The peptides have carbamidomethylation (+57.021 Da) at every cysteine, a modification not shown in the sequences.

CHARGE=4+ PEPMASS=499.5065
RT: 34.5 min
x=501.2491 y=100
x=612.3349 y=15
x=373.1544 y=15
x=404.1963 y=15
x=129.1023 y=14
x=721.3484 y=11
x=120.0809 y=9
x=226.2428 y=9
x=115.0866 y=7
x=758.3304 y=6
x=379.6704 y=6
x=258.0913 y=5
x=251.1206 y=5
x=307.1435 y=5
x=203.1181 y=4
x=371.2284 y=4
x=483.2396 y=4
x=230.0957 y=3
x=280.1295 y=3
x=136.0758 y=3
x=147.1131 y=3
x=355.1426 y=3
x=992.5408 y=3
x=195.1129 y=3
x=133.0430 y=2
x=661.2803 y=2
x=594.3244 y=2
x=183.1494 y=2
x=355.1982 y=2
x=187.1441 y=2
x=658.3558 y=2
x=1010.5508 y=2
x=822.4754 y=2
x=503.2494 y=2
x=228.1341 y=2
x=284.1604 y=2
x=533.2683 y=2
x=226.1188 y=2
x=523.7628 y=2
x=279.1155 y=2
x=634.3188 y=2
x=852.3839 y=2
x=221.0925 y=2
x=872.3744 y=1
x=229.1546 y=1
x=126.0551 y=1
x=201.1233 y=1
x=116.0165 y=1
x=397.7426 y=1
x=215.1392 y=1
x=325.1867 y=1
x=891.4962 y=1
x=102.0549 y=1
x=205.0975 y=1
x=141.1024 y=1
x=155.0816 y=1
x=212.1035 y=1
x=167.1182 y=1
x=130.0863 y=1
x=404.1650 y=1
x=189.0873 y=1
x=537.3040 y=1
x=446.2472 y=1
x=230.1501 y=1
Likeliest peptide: KLEPSGPISTINPCPPCK (confident)
Chemical formula: C86H143N23O27S2
Calculated monoisotopic mass: 1993.9965 Da
Precursor error: +0.2 ppm
Share of listed intensity explained: 70%
Precursor neutral mass: 1993.997 Da
Peak labels:
102.0549  imm E
129.1023  y1-H2O
130.0863  y1-NH3
133.0430  imm C(cam)
147.1131  y1
155.0816  int. GP
167.1182  int. PP-CO
187.1441  int. TI-CO
189.0873  int. ST
195.1129  int. PP
201.1233  int. IS
212.1035  int. NP
215.1392  int. TI
228.1341  int. IN
230.0957  int. PC-CO
258.0913  int. PC
307.1435  y2
325.1867  int. INP
355.1426  int. PCP
355.1982  b7^2+
371.2284  b3
379.6704  y6^2+
404.1963  y3
446.2472  b9-H2O^2+
483.2396  y4-H2O
501.2491  y4
537.3040  b5-H2O
594.3244  b6-H2O
612.3349  b6
661.2803  y5
758.3304  y6
822.4754  b8
872.3744  y7
891.4962  b9-H2O
992.5408  b10-H2O
1010.5508  b10

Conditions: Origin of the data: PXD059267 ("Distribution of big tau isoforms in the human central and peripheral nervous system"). Sample source (organism): Homo sapiens. Tissue homogenates; tau immunoprecipitated with antibody cocktail, reduced/alkylated, on-bead trypsin digestion, HLB desalting; nanoLC C18 (HSS T3) 55 min gradient on Orbitrap Exploris 480, positive mode DDA with HCD. Experimental condition: material: spinal cord. Digestion enzyme: trypsin. Instrument: Orbitrap Exploris 480 (fragmentation by HCD).